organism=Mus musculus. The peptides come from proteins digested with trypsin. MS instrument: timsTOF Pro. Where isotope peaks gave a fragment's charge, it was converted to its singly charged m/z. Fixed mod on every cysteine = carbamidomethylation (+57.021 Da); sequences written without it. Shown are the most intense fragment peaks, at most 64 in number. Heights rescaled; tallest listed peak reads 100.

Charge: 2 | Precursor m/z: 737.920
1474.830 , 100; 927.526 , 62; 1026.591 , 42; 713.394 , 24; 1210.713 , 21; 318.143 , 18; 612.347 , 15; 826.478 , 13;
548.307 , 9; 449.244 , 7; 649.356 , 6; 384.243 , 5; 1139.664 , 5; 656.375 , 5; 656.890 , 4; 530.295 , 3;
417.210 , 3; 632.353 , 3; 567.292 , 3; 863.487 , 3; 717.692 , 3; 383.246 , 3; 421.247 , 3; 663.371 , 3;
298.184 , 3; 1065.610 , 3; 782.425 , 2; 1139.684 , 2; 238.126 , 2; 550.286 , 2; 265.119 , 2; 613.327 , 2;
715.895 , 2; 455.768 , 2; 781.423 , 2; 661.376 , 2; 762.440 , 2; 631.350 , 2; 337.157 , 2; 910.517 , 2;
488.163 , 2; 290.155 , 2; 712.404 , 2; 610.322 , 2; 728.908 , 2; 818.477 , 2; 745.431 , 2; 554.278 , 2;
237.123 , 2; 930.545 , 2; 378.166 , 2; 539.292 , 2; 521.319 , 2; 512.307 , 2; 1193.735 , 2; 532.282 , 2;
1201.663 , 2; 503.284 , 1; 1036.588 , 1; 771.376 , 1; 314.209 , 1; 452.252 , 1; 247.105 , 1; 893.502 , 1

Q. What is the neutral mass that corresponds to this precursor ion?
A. With 1.00728 as the proton mass, (m/z − 1.00728) × 2 = 1473.825 Da.

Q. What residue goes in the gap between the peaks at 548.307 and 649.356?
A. The gap equals 101.049 and corresponds to threonine (T), which has a residue mass of 101.048.

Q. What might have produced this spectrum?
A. YTALVTLTTQHVK - secure

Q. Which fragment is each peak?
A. 612.347 (y5), 713.394 (y6), 826.478 (y7), 927.526 (y8), 1026.591 (y9), 1139.684 (y10), 1210.713 (y11), 265.119 (b2), 449.244 (b4), 548.307 (b5), 649.356 (b6), 762.440 (b7), 863.487 (b8), 247.105 (b2-H2O), 318.143 (b3-H2O), 530.295 (b5-H2O), 631.350 (b6-H2O), 237.123 (a2), 421.247 (a4), 728.908 (precursor-H2O^2+), 1474.830 (precursor), 314.209 (int(LVT))

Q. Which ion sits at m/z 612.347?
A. The ion y5 gives the peak at m/z 612.347; it corresponds to the last 5 residues (TQHVK), charge 1+.

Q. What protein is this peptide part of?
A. Microtubule-actin cross-linking factor 1, isoforms 1/2/3/4 (Macf1, Q9QXZ0), residues 1392 to 1404.

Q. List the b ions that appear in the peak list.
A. b2, b4, b5, b6, b7 and b8.